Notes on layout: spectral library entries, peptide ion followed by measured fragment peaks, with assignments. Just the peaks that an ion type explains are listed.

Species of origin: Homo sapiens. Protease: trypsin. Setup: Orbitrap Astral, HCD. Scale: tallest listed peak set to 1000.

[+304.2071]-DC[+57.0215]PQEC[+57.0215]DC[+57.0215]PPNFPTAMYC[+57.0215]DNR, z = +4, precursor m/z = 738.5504
120.080:249 = imm(F)
136.076:101 = imm(Y)
175.118:160 = y1
181.098:115 = PT-H2O internal
199.106:86 = PT internal
212.102:146 = PN internal
226.118:116 = PQ internal
276.064:132 = C[+57.0215]D internal
289.162:462 = y2
309.154:296 = PPN internal
355.160:75 = PQE internal
420.241:338 = b1
456.223:184 = PPNF internal
552.275:91 = a2
564.226:97 = y4
580.271:1000 = b2
677.323:74 = b3
727.281:131 = y5
805.381:143 = b4
858.319:242 = y6
929.356:122 = y7
934.426:187 = b5
1030.410:293 = y8
1127.459:317 = y9
1369.522:69 = b8
Probability: 0.99

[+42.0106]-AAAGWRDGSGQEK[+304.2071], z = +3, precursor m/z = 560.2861
114.055:115 = b1
159.092:113 = imm(W)
185.091:1000 = b2
228.134:94 = a3
256.128:247 = b3
305.212:81 = whole tag
313.148:94 = b4
345.711:153 = y3-H2O²⁺
418.223:152 = y5-NH3²⁺
451.320:936 = y1
515.236:320 = GWRD internal
522.601:91 = y12³⁺
580.361:343 = y2
582.301:121 = y8-NH3²⁺
683.851:159 = y9²⁺
690.407:112 = y3-H2O
691.394:184 = y3-NH3
712.362:655 = y10²⁺
827.374:116 = b8
909.496:209 = y6
914.413:156 = b9
1099.502:118 = b11
Probability: 0.99